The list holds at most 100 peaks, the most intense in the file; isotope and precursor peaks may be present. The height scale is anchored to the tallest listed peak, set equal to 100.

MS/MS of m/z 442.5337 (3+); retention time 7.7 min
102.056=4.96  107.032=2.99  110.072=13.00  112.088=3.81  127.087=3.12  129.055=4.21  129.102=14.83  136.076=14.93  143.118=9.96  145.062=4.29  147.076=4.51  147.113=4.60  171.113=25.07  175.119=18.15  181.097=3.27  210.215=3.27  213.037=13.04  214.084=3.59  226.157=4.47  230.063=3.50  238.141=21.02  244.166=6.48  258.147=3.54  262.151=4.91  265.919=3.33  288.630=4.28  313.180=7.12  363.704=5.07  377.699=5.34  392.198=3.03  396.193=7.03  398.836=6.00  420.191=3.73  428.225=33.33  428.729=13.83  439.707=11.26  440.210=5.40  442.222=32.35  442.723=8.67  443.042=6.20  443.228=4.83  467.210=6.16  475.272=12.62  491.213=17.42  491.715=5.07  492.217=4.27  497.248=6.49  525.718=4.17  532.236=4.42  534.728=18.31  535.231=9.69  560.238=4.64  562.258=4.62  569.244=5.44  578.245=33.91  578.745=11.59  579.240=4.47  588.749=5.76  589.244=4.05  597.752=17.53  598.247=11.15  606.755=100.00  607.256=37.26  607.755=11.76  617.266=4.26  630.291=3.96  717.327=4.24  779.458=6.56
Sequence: LGSSCSGSGDSGRR - near certain
Elemental formula: C48H84N20O22S
Monoisotopic mass: 1324.5790 Da
Precursor mass error: +0.2 ppm
Explained intensity: 57%
Backbone bonds with an ion: 8 of 13
From protein: Filaggrin-2 (FLG2, Q5D862)
Species: Homo sapiens
Peak annotations:
ion	m/z
immonium R-NH3	112.088
a2	143.118
int(GS)	145.062
b2	171.113
y1	175.119
y4(2+)	238.141
b3	258.147
y8(2+)	396.193
y9(2+)	439.707
y9(2+) isotope	440.210
y4	475.272
y10(2+)	491.213
y10(2+) isotope	491.715
y10(2+) 2nd isotope	492.217
y11-H2O(2+)	525.718
y11(2+)	534.728
y11(2+) isotope	535.231
y12-H2O(2+)	569.244
y12(2+)	578.245
y12(2+) isotope	578.745
y13-H2O(2+)	597.752
y13(2+)	606.755
y13(2+) isotope	607.256
y13(2+) 2nd isotope	607.755
y6-NH3	630.291
y7-NH3	717.327

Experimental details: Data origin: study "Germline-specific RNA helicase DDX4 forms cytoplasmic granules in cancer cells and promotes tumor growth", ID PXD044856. Sampled organism(s): Homo sapiens. The study examines the germline-specific RNA helicase DDX4, which forms cytoplasmic ribonucleoprotein granules in tumors, and identifies its interacting proteins. DDX4 was immunoprecipitated in duplicate and compared with a control IgG immunoprecipitation, followed by LC-MS/MS. Immunoprecipitation with anti-DDX4 or control IgG; peptides separated on a 15 cm C18 nano-column with a 40 min gradient on Easy-nLC1200 coupled to Q Exactive HF, data-dependent top-10 HCD. Conditions of this sample: treatment: control IgG immunoprecipitation; extract: immunoprecipitate. Enzyme used for proteolysis: trypsin. MS/MS fragmentation: HCD.